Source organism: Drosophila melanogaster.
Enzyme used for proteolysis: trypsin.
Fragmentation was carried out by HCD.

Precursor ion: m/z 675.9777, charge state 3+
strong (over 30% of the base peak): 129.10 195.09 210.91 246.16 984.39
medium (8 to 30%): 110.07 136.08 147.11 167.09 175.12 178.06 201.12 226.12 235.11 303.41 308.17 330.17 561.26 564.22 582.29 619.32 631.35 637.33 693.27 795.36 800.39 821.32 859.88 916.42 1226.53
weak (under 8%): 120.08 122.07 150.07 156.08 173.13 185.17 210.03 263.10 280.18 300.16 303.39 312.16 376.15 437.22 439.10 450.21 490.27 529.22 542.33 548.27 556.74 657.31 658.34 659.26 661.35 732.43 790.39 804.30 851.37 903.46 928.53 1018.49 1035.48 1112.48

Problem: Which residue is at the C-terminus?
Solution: R (arginine).

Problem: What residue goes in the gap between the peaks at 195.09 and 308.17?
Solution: Observed 113.08, residue mass 113.08, matched to leucine or isoleucine (L/I).

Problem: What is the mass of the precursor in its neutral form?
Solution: Take the m/z, subtract 1.00728, multiply what remains by 3, and you get 2024.911 Da.

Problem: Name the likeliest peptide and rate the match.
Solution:
  GHIESLYNKYQEC[Carbamidomethyl]NDR (confident, 99%)

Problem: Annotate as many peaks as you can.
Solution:
175.12  y1
564.22  y4
693.27  y5
821.32  y6
984.39  y7
1112.48  y8
556.74  y8²⁺
1226.53  y9
795.36  y12²⁺
859.88  y13²⁺
916.42  y14²⁺
195.09  b2
308.17  b3
437.22  b4
637.33  b6
800.39  b7
804.30  y6-NH3
851.37  y13-NH3²⁺
619.32  b6-H2O
167.09  a2
280.18  a3
173.13  int(SL-CO)
201.12  int(SL)
312.16  int(IES-H2O)
330.17  int(IES)
110.07  H immonium
136.08  Y immonium